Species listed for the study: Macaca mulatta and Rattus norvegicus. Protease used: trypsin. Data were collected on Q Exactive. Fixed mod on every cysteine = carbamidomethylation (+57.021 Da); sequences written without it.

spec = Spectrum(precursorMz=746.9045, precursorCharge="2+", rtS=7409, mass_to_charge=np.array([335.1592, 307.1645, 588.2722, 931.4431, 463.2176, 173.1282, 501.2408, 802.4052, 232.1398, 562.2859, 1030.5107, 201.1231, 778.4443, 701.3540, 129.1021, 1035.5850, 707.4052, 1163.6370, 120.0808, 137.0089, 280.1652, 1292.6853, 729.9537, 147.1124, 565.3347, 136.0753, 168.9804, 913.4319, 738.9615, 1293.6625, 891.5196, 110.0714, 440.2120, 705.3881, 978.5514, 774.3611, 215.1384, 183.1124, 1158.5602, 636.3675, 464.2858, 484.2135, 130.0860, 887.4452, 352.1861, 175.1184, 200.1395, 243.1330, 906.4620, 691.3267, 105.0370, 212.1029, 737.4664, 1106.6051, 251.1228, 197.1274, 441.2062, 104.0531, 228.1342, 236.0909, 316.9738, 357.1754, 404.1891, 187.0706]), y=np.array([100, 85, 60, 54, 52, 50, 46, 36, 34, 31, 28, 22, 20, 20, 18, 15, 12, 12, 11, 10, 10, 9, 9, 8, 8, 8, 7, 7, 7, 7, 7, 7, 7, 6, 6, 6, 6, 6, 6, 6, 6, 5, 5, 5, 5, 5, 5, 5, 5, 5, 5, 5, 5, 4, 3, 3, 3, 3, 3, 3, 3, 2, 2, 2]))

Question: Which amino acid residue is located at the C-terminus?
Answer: Residue: lysine (K).

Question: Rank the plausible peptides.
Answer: TVEGAGSIAAATGFIK
Match confidence: 99%

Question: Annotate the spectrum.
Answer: F immonium = 120.0808, y1-H2O = 129.1021, y1-NH3 = 130.0860, y1 = 147.1124, a2 = 173.1282, b2-H2O = 183.1124, b2 = 201.1231, internal-VEGA = 357.1754, b5-H2O = 440.2120, y4 = 464.2858, y5 = 565.3347, y6 = 636.3675, y7 = 707.4052, y8 = 778.4443, y9 = 891.5196, y10 = 978.5514, y11 = 1035.5850, y12 = 1106.6051, y13 = 1163.6370, y14 = 1292.6853